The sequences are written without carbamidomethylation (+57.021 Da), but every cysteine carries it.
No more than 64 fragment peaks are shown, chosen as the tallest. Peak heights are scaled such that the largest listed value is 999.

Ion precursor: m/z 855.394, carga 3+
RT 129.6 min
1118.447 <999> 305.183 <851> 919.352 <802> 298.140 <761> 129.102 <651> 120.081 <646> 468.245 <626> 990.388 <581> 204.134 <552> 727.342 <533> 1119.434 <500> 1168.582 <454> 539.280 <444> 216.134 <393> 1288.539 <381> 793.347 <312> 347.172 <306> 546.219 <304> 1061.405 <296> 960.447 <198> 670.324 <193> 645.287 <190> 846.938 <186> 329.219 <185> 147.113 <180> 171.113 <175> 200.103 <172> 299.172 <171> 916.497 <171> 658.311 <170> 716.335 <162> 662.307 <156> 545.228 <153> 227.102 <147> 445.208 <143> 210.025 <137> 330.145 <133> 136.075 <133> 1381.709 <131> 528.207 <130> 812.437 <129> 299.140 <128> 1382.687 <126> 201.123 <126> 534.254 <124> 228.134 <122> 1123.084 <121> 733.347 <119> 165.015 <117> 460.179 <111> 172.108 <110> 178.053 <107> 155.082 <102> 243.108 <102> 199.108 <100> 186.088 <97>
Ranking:
1. QAFTDVATGSLGQGLGAACGM[Dioxidation]AYTGK [0.30]
Observed mass: 2563.160 Da
Peak labels: 147.113 [y1]; 204.134 [y2]; 305.183 [y3]; 468.245 [y4]; 539.280 [y5]; 919.352 [y8]; 460.179 [y8^2]; 990.388 [y9]; 1118.447 [y11]; 200.103 [b2]; 347.172 [b3]; 662.307 [b6]; 733.347 [b7]; 129.102 [y1-H2O]; 330.145 [b3-NH3]; 545.228 [b5-H2O]; 546.219 [b5-NH3]; 645.287 [b6-NH3]; 716.335 [b7-NH3]; 960.447 [b10-H2O]; 172.108 [a2]; 171.113 [internal VA]; 186.088 [internal GQ]; 201.123 [internal SL]; 228.134 [internal GLG]; 243.108 [internal GQG]; 299.172 [internal LGQ]; 120.081 [immonium F]; 136.075 [immonium Y]

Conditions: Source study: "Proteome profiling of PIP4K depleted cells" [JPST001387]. Organism(s): Homo sapiens. Proteins were subjected to digestion with trypsin. What were the spectra measured on? Q Exactive.